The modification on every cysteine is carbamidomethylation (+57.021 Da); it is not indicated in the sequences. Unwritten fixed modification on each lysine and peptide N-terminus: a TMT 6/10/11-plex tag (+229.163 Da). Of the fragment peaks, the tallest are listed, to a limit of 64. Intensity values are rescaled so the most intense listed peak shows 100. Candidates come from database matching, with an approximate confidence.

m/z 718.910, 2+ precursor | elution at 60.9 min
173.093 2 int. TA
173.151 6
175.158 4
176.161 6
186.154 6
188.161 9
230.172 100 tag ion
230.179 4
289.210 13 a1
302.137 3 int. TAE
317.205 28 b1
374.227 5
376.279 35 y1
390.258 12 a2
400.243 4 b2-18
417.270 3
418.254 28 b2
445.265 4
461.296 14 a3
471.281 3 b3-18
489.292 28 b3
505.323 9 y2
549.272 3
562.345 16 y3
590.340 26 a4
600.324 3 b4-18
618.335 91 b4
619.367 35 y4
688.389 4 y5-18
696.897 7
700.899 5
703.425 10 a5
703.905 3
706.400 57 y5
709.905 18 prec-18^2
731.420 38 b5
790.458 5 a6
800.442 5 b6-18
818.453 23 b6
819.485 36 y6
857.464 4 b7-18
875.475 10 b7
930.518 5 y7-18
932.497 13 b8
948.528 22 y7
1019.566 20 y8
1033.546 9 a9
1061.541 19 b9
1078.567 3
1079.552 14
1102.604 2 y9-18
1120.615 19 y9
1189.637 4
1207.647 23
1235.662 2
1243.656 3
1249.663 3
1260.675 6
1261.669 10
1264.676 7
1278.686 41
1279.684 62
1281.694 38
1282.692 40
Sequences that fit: {"STAELSGGEK": 0.99}
Modifications: only the fixed ones; Formula: C55[13C]8H107N13[15N]2O22; Theoretical neutral mass: 1435.7924 Da; Bonds covered: 9 of 9; Source protein: ABC transporter related (Dhaf_3888, B8FSB6); Protein's organism: Desulfitobacterium hafniense; Measured neutral mass: 1435.805 Da; Stretches of unproven order: none

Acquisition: Organism of origin: Desulfitobacterium hafniense DCB-2. Sample conditions: strain: DCB-2; material: cells; extract: OFF-Gel peptide fraction; fraction: 02. The enzyme used for digestion was trypsin. Acquisition details: instrument Orbitrap Fusion Lumos, fragmentation HCD.